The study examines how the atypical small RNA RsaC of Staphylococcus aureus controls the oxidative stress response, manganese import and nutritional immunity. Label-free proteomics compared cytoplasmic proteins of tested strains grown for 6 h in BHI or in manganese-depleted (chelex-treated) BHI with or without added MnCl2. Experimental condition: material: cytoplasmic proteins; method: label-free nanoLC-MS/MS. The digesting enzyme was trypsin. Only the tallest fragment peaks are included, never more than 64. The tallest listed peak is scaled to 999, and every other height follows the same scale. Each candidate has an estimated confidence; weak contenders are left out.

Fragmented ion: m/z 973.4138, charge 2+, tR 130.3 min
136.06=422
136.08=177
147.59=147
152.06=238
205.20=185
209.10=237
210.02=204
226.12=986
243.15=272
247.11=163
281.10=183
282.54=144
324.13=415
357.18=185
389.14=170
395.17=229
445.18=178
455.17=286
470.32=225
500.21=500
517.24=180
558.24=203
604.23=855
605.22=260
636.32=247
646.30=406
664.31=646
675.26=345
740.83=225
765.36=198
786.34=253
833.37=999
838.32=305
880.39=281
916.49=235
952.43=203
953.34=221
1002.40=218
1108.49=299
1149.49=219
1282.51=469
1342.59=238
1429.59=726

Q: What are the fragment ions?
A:
281.10: y2 +MM
604.23: y5 +HAD
675.26: y6 +A
838.32: y7 +Y
953.34: y8 +D
1282.51: y11 +TDI
1429.59: y12 +F
389.14: b3 +[-17.0265]-QYN
517.24: b4 +K
664.31: b5 +F
765.36: b6 +T
880.39: b7 +D
1108.49: b9 +ID
1342.59: b11 +YA
833.37: b14++ +HAD
500.21: b4-NH3
646.30: b5-H2O
247.11: a2
209.10: internal-AH
243.15: internal-NK
324.13: internal-HAD
395.17: internal-AHAD
455.17: internal-HADM
136.08: immonium Y

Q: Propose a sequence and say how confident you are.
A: [-17.0265]-QYNKFTDIDYAHADMM (confidence 99%)

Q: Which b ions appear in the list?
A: b3, b4, b5, b6, b7, b9, b11 and b14.

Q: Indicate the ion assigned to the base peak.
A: m/z 833.37 represents b14++, namely the first 14 residues (QYNKFTDIDYAHAD), charge 2+.

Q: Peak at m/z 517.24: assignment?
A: m/z 517.24: b4, the first 4 residues (QYNK), charge 1+.